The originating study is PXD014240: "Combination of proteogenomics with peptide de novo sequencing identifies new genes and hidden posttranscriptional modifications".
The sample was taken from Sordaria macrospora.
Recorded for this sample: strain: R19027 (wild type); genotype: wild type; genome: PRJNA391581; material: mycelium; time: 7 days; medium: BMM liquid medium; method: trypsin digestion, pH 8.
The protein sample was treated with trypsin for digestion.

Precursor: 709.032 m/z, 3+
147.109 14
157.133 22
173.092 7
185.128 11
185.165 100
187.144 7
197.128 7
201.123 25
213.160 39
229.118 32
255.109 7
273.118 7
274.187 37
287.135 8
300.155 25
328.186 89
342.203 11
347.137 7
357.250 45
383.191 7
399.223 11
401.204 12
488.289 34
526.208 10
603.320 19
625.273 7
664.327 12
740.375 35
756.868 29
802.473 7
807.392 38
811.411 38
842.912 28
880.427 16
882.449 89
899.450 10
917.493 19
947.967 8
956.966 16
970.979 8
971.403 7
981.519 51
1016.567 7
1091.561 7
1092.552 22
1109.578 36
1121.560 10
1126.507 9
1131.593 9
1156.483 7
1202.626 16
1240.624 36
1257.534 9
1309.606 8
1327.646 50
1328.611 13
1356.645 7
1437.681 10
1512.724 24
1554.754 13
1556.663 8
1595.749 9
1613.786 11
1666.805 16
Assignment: VLDLATGQSMQVAAHDMPIK 99%
Intensity explained: 78%
Species: Sordaria macrospora
Residues whose order the peaks leave open: V1-L2, G7-Q8, P18-K20
Peak annotations: internal LA-CO = 157.133 | internal AT = 173.092 | internal LA = 185.128 | a2 = 185.165 | internal LD-CO = 201.123 | b2 = 213.160 | internal LD = 229.118 | internal GQS-H2O = 255.109 | internal GQS = 273.118 | internal TGQ = 287.135 | internal DLA = 300.155 | b3 = 328.186 | internal LDL = 342.203 | internal QSM = 347.137 | y3 = 357.250 | internal DLAT = 401.204 | y4 = 488.289 | y5 = 603.320 | y12²⁺ = 664.327 | y6 = 740.375 | y14²⁺ = 756.868 | y15²⁺ = 807.392 | y7 = 811.411 | y16²⁺ = 842.912 | y8 = 882.449 | y17²⁺ = 899.450 | y18-H2O²⁺ = 947.967 | y18²⁺ = 956.966 | y9 = 981.519 | y10-H2O = 1091.561 | y10-NH3 = 1092.552 | y10 = 1109.578 | y11 = 1240.624 | y12 = 1327.646 | y14 = 1512.724 | y15 = 1613.786 | y16-H2O = 1666.805